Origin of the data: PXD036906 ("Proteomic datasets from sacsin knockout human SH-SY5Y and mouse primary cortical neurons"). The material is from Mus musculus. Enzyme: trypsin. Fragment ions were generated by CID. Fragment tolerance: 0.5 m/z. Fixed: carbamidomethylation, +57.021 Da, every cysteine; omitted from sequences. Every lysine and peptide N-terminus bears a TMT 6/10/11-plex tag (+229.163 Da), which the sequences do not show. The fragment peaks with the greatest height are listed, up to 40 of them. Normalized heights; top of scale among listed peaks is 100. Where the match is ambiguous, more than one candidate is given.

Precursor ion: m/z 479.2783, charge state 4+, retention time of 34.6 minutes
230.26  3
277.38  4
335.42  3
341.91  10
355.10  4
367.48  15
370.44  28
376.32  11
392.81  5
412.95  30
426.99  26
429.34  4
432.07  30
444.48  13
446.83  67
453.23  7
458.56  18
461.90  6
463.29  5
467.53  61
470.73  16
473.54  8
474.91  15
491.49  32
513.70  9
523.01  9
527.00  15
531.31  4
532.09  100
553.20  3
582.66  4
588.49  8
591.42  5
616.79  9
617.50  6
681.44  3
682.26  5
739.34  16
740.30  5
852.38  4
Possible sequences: {"HGEEGIEAEKK": "99%"}
Mass error: +0.7 ppm; Cleavages seen: 8 of 10; Observed mass: 1913.084 Da; Residues whose order the peaks leave open: H1-E3
Assigned peaks: 376.32 y1+; 432.07 y3++; 467.53 y4++; 532.09 y5++; 355.10 y5+++; 588.49 y6++; 392.81 y6+++; 616.79 y7++; 681.44 y8++; 553.20 b3+; 277.38 b3++; 682.26 b4+; 341.91 b4++; 739.34 b5+; 370.44 b5++; 852.38 b6+; 426.99 b6++; 491.49 b7++; 527.00 b8++; 591.42 b9++; 513.70 b10+++; 523.01 y5-H2O++; 367.48 y2++ or b1+; 474.91 precursor-H2O++++; 740.30 b5+ isotope